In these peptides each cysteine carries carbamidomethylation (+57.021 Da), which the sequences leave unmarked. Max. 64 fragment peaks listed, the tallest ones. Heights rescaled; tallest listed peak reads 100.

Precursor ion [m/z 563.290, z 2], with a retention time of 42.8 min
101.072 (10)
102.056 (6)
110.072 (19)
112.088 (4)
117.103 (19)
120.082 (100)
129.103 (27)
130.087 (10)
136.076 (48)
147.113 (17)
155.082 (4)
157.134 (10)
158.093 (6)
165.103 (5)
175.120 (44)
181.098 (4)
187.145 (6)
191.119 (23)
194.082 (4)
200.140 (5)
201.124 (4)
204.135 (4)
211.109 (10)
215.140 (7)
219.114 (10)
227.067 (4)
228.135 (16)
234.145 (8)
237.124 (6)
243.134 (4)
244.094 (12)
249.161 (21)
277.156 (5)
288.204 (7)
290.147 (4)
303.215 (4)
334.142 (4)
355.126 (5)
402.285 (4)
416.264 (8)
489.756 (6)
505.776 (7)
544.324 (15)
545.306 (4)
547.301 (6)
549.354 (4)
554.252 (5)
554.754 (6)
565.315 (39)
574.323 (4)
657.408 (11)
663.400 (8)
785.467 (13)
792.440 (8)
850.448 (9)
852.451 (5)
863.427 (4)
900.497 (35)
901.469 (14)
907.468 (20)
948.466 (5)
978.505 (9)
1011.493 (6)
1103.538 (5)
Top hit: FADENFVKR (0.99)
Modified residues: none
Elemental formula: C51H76N14O15
Monoisotopic mass: 1124.5615 Da
Intensity explained: 34%
Bonds covered: 8 of 8
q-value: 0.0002
Source protein: Peptidyl-prolyl cis-trans isomerase (CYP1, P22011)
Position in protein: 81-89
Order not fixed by the main ion series: none
Identified fragments:
| m/z | ion |
|---|---|
| 120.082 | F immonium |
| 175.120 | y(1) |
| 191.119 | a(2) |
| 907.468 | y(7) |
| 219.114 | b(2) |
| 978.505 | y(8) |
| 792.440 | y(6) |
| 663.400 | y(5) |
| 489.756 | y(8)++ |
| 102.056 | E immonium |
| 158.093 | y(1)-NH3 |
| 549.354 | y(4) |
| 303.215 | y(2) |
| 402.285 | y(3) |
| 334.142 | b(3) |
| 112.088 | R-NH3 immonium |

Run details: The sample under study is from Candida albicans. Digestion was done with trypsin. Instrument used: LTQ Orbitrap Elite. Fragmentation used: HCD.